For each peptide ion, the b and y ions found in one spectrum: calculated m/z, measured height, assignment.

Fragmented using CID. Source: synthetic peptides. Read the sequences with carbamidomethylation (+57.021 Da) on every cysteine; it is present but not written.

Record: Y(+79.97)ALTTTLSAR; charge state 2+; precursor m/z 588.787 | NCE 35
175.119 60 y1
246.156 120 y2
274.164 20 y5(2+)
315.074 440 b2
333.188 529 y3
375.211 60 y7(2+)
428.158 340 b3
431.753 90 y8(2+)
446.272 260 y4
467.272 20 y9(2+)
529.206 470 b4
547.320 549 y5
630.253 120 b5
648.367 759 y6
731.301 100 b6
749.415 999 y7
844.385 220 b7
862.499 340 y8
931.417 70 b8
933.536 30 y9
1002.454 70 b9

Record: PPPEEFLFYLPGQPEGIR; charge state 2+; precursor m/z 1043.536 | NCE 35
345.224 40 y3
421.208 50 b4
550.251 80 b5
571.320 120 y5
697.319 40 b6
699.378 20 y6
756.400 40 y7
810.403 70 b7
853.453 999 y8
946.483 40 y16(2+)
957.472 100 b8
966.537 300 y9
995.009 749 y17(2+)
1120.535 130 b9
1129.600 330 y10
1233.619 250 b10
1276.668 280 y11
1330.672 10 b11
1389.753 110 y12
1515.752 40 b13
1536.821 70 y13
1665.864 30 y14
1741.847 10 b15
1891.959 90 y16

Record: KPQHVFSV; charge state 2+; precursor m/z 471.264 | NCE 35
205.118 280 y2
226.155 80 b2
295.674 30 b5(2+)
352.187 150 y3
354.214 50 b3
358.690 20 y6(2+)
369.208 519 b6(2+)
407.216 30 y7(2+)
412.724 999 b7(2+)
451.255 40 y4
491.272 130 b4
588.314 70 y5
590.341 390 b5
716.373 60 y6
737.409 500 b6
813.425 70 y7
824.441 50 b7

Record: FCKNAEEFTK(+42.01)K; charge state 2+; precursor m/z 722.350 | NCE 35
308.106 230 b2
317.218 100 y2
418.266 130 y3
436.201 60 b3
550.244 150 b4
565.334 260 y4
568.801 529 y9(2+)
621.281 90 b5
648.816 380 y10(2+)
694.377 390 y5
750.324 130 b6
823.420 310 y6
879.367 130 b7
894.457 470 y7
1008.500 999 y8
1026.435 100 b8
1127.483 80 b9
1136.595 539 y9
1296.625 10 y10
1297.588 130 b10

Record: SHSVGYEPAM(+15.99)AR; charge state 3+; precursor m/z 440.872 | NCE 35
281.144 999 y5(2+)
316.145 80 b6(2+)
345.666 20 y6(2+)
380.667 929 b7(2+)
393.191 30 y3
411.199 20 b4
427.197 20 y7(2+)
429.193 70 b8(2+)
464.229 50 y4
468.220 20 b5
538.229 10 b10(2+)
561.281 669 y5
631.283 80 b6
760.326 350 b7

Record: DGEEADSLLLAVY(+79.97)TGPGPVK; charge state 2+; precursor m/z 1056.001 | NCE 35
343.234 20 y3
400.255 20 y4
431.141 20 b4
497.308 150 y5
502.178 20 b5
534.760 20 y10(2+)
554.330 120 y6
591.302 20 y11(2+)
617.205 30 b6
647.844 30 y12(2+)
655.377 140 y7
704.237 40 b7
805.415 30 y15(2+)
817.321 70 b8
840.934 80 y16(2+)
898.407 999 y8
905.455 30 y17(2+)
930.405 310 b9
969.977 80 y18(2+)
997.475 809 y9
998.487 220 y19(2+)
1043.489 470 b10
1068.513 829 y10
1114.526 420 b11
1181.597 350 y11
1213.595 529 b12
1294.681 290 y12
1407.765 90 y13
1456.624 120 b13
1494.797 60 y14
1557.672 100 b14
1609.824 40 y15
1614.693 80 b15
1680.861 10 y16
1768.768 30 b17
1865.820 30 b18
1964.889 50 b19

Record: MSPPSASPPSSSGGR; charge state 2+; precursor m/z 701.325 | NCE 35
571.254 20 b6
592.289 999 y13(2+)
658.286 40 b7
744.363 80 y8
831.396 40 y9
1086.517 20 y12